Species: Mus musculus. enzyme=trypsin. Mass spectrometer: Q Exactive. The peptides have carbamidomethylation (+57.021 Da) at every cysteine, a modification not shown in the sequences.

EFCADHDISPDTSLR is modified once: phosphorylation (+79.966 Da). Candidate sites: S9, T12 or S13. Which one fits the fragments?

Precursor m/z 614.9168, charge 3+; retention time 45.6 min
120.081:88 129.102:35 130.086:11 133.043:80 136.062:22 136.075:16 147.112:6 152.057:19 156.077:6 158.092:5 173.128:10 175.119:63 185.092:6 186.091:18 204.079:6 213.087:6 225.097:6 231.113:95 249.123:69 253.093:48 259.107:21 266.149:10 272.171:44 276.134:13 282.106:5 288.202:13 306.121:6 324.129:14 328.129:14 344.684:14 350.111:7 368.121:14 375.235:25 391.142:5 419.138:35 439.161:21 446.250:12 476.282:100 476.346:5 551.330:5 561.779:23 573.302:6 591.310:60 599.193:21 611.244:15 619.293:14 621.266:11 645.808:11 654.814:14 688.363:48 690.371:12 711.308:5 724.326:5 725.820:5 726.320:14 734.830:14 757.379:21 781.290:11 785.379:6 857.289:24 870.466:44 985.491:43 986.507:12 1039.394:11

The fragment evidence, y4 at 476.282, y5 at 591.310 and y6 at 688.363, agrees with S9 but not with T12. Ion(s) y4 at 476.282, y5 at 591.310 and y6 at 688.363: match for S9, no match for S13. Site: S9. Peptide: EFCADHDIS(ph)PDTSLR.

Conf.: 0.99
Peak identities: immonium F 120.081, immonium C(cam) 133.043, y1-17 158.092, y1 175.119, int. PD-28 185.092, int. PD 213.087, int. DH-28 225.097, a2 249.123, int. DH 253.093, b2-18 259.107, y2 288.202, int. ADH 324.129, y6(2+) 344.684, int. DHD 368.121, y3 375.235, b3-18 419.138, y4 476.282, y10-98(2+) 561.779, y5-18 573.302, y5 591.310, y11-98(2+) 619.293, y12-98(2+) 654.814, y6 688.363, y13-98(2+) 734.830, y7-98 757.379, b7-18 857.289, y8-98 870.466, y9-98 985.491